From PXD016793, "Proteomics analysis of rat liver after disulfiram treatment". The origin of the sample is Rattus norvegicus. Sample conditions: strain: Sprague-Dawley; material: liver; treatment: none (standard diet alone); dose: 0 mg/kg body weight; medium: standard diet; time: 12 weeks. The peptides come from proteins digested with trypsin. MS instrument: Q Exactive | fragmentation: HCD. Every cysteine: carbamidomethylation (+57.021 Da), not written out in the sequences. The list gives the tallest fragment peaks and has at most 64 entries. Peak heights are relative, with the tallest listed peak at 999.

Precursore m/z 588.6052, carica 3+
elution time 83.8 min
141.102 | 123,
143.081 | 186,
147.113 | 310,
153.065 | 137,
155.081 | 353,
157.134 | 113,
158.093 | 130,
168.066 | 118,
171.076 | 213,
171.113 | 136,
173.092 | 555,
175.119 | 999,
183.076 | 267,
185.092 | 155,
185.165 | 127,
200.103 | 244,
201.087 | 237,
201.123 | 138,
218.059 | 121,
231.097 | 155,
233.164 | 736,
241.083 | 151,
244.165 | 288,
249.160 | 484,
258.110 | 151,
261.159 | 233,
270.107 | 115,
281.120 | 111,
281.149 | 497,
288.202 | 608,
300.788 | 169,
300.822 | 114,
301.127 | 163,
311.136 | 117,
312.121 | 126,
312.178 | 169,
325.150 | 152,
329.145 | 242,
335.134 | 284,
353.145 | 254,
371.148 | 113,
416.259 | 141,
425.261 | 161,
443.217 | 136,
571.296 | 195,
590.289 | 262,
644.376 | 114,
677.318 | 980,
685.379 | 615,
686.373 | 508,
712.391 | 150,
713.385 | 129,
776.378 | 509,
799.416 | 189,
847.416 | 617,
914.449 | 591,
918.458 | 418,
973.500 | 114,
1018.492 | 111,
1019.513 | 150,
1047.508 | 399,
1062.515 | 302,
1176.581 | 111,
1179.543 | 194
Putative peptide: EASTEAQEAAVSFMHR [secure]
Mods: none
Calculated mass: 1762.7944 Da
Precursor mass error: -0.4 ppm
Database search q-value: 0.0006
Source protein: Villin-like (Vill, D3Z8F1)
Protein positions: 66-81
Protein's organism: Rattus norvegicus
Order not shown by the fragments: E1-A2, S3-Q7
Peak assignments:
- 158.09: y1-17
- 173.09: a2
- 175.12: y1
- 183.08: b2-18
- 201.09: b2
- 270.11: b3-18
- 311.14: int. EAQ-18
- 312.18: y2
- 329.15: int. EAQ
- 443.22: y3
- 590.29: y4
- 677.32: y5
- 776.38: y6
- 847.42: y7
- 918.46: y8
- 1047.51: y9